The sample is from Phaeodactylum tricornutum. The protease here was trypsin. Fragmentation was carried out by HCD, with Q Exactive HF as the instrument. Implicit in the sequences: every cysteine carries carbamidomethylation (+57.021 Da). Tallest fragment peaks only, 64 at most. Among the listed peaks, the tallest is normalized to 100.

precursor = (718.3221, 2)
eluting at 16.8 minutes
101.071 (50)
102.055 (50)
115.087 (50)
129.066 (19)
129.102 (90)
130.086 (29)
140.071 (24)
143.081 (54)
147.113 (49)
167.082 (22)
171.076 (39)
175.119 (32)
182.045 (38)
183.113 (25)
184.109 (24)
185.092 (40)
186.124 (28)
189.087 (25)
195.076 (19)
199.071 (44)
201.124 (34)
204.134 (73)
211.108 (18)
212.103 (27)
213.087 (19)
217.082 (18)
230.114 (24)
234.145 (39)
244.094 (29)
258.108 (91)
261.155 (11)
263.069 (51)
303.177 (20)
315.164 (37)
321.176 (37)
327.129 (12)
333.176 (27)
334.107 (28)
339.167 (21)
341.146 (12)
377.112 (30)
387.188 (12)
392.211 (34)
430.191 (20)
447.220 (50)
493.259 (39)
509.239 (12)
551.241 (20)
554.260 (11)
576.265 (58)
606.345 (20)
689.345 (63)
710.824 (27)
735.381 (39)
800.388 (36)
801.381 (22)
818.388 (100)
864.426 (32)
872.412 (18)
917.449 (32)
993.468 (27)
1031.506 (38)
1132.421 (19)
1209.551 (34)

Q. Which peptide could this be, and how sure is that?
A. AADM(+15.99)NVELENEGK
Est. probability: 99%
Also possible: n/a

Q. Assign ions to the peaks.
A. 102.055 (imm E) | 115.087 (a2) | 129.102 (y1-H2O) | 130.086 (y1-NH3) | 143.081 (b2) | 147.113 (y1) | 186.124 (y2-H2O) | 204.134 (y2) | 230.114 (a3) | 258.108 (b3) | 315.164 (y3-H2O) | 333.176 (y3) | 334.107 (ADM(+15.99) internal) | 341.146 (b4-CH4SO) | 377.112 (DM(+15.99)N internal) | 430.191 (y4-NH3) | 447.220 (y4) | 554.260 (b6-CH4SO) | 576.265 (y5) | 689.345 (y6) | 818.388 (y7) | 917.449 (y8) | 1031.506 (y9)